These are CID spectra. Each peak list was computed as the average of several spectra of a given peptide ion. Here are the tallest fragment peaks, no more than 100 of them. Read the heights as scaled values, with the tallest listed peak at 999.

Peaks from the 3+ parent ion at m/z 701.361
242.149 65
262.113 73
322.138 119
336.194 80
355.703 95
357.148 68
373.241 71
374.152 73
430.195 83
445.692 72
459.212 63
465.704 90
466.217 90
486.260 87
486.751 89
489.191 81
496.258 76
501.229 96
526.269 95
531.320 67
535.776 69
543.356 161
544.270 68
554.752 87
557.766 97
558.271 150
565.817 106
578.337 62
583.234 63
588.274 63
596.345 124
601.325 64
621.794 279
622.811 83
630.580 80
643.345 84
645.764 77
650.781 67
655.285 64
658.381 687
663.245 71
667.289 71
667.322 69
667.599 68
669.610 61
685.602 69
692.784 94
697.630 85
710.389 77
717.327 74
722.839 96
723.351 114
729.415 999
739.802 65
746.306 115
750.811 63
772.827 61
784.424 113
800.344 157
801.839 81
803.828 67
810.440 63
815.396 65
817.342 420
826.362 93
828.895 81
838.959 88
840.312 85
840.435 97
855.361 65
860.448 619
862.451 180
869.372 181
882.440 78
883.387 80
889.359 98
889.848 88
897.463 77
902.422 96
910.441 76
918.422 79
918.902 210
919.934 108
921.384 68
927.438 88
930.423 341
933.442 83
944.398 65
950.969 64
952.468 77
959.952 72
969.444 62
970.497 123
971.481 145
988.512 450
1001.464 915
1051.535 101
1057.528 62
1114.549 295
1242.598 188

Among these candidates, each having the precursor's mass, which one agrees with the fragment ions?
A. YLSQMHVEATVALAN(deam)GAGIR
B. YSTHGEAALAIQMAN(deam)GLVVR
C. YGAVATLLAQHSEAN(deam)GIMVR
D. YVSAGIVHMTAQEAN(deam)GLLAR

B = YSTHGEAALAIQMAN(deam)GLVVR. Matched b and y fragment ions: 2 for A, 18 for B, 5 for C and 1 for D.

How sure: confident, 99%
Matched peaks:
int(IQ) 242.15
y3 373.24
b9 2+ 465.70
y9-NH3 2+ 486.26
b4 489.19
b10 2+ 501.23
y5 543.36
b11 2+ 557.77
b12 2+ 621.79
y12 2+ 643.35
y6 658.38
b14 2+ 722.84
b14 2+ 13C 723.35
y7 729.42
b7 746.31
b16-NH3 2+ 800.34
b8 817.34
y8 860.45
a9 902.42
b9 930.42
y9-NH3 971.48
y9 988.51
b10 1001.46
p 2+ 1051.54
b11 1114.55
b12 1242.60